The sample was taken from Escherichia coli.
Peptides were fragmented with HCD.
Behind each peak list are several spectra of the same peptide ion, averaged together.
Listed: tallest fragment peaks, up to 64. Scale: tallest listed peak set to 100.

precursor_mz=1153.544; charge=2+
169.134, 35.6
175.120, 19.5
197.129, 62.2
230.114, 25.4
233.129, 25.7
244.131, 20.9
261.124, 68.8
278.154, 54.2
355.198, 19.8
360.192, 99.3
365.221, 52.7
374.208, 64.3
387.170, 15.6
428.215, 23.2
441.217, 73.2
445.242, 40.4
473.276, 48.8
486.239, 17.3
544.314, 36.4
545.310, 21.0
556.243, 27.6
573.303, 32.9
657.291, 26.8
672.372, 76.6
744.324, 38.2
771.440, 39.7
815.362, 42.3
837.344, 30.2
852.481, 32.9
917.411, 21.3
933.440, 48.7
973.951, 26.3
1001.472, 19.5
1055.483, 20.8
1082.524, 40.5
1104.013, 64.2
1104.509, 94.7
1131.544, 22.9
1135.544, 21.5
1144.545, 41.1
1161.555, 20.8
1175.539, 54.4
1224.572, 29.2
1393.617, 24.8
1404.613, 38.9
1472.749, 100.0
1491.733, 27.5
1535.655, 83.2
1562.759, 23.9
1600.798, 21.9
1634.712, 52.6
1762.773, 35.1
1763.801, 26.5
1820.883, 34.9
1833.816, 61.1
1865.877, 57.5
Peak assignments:
- y2 +MK, 278.15
- y3 +Y, 441.22
- y4 +D, 556.24
- y5 +T, 657.29
- y6 +S, 744.32
- y7 +A, 815.36
- y10 +PAV, 1082.52
- y13 +ND[Cation:Na]A, 1404.61
- y14 +M, 1535.66
- y15 +V, 1634.71
- y16 +Q, 1762.77
- y17 +A, 1833.82
- y17^2, 917.41
- y18^2 +I, 973.95
- y19^2 +Y, 1055.48
- y20^2 +P, 1104.01
- b2 +VP, 197.13
- b3 +Y, 360.19
- b4 +I, 473.28
- b5 +A, 544.31
- b6 +Q, 672.37
- b7 +V, 771.44
- b11, 1224.57
- b14 +PAV, 1491.73
- b15 +A, 1562.76
- b18 +STD, 1865.88
- y2-NH3, 261.12
- a2, 169.13
- parent-H2O^2, 1144.55
- int(PYI), 374.21
- int(PYIA), 445.24
- int(PYIAQ), 573.30
- b5 iso1, 545.31
- y20^2 iso1, 1104.51
- y16 iso1, 1763.80
First choice: VPYIAQVMNDAPAVASTDYMK, carrying a sodium ion in place of a proton (+21.982 Da) at an undetermined site
Certainty: firm, 99%
Source protein: Pyruvate dehydrogenase E1 component (aceE, P0AFG8)
Protein positions: 786-806
Taxon: Escherichia coli